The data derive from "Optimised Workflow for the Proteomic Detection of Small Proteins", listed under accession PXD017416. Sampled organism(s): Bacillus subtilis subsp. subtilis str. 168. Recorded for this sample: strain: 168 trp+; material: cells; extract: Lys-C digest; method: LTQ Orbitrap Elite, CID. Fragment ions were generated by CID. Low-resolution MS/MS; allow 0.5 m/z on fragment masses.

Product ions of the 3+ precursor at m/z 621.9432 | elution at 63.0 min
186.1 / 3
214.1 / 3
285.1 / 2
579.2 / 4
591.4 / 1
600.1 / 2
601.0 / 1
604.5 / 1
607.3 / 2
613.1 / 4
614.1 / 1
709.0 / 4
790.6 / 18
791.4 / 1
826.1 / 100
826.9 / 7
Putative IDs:
1. [Carbamidomethyl]-GVAYC[Carbamidomethyl]PHC[Carbamidomethyl]DGPLFEGK | 35%
Measured neutral mass: 1862.808 Da
Peaks accounted for: 214.1 (b2); 709.0 (y12++); 790.6 (y13++); 826.1 (y14++)